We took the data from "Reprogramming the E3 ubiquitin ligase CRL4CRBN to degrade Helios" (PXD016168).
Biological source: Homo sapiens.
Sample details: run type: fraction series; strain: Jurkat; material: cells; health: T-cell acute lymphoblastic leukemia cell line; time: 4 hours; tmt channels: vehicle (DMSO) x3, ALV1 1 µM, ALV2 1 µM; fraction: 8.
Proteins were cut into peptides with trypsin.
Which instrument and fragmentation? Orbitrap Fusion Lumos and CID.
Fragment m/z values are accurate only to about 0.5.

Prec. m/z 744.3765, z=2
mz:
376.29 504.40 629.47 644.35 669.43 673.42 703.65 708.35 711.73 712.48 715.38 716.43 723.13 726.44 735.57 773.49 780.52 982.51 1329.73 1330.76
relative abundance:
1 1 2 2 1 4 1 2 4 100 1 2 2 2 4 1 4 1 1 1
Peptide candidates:
1. [TMT6plex]-M[Oxidation]ESDFEQK[TMT6plex] 0.90
Mods: a TMT 6/10/11-plex tag on the N-terminus, oxidation on M1 and a TMT 6/10/11-plex tag on K8
Chemical formula: C58[13C]8H104N12[15N]2O22S
Theoretical neutral mass: 1486.7379 Da
Mass error: +0.3 ppm
Share of listed intensity explained: 9%
Backbone bonds with an ion: 3 of 7
Protein: Protein diaphanous homolog 1 (DIAPH1, O60610)
Organism: Homo sapiens
Assigned peaks:
376.29 y1
504.40 y2
708.35 b4
735.57 precursor-H2O²⁺
780.52 y4